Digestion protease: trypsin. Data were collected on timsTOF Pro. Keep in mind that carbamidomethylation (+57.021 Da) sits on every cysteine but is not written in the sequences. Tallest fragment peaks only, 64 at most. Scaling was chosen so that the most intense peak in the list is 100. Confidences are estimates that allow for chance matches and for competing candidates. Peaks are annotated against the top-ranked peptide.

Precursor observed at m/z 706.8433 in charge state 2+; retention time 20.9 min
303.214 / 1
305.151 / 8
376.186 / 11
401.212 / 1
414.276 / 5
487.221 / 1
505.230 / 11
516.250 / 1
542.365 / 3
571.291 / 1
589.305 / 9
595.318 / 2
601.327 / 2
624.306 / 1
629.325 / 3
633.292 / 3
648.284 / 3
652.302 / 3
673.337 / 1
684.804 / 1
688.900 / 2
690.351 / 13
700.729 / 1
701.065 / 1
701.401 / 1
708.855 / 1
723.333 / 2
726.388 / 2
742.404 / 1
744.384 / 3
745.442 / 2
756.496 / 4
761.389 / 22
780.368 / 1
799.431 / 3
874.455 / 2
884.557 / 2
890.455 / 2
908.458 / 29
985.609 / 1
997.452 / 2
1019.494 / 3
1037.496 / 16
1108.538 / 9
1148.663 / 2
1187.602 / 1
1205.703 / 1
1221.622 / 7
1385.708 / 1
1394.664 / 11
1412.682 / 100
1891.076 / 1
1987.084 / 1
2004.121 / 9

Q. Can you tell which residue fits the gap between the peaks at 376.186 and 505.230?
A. Spacing 129.044 -> glutamate (E), residue mass 129.043.

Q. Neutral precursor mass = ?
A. 1411.672 Da, i.e. (m/z − 1.00728) × 2.

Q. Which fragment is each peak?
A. y2+ +RK = 303.214 | y5+ +GND = 589.305 | y6+ +T = 690.351 | y7+ +A = 761.389 | y8+ +F = 908.458 | y9+ +E = 1037.496 | y10+ +A = 1108.538 | y11+ +L = 1221.622 | b2+ +(fo)-YL = 305.151 | b3+ +A = 376.186 | b4+ +E = 505.230 | b5+ +F = 652.302 | b6+ +A = 723.333 | y3-NH3+ = 401.212 | y5-H2O+ = 571.291 | y8-H2O+ = 890.455 | y9-H2O+ = 1019.494 | b4-H2O+ = 487.221 | a5+ = 624.306 | precursor+ = 1412.682

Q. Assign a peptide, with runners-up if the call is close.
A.
1. (fo)-YLAEFATGNDRK: 0.90

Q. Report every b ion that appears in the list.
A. b2, b3, b4, b5 and b6.

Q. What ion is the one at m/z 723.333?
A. m/z 723.333 is identified as b6+, representing the first 6 residues (YLAEFA), charge 1+.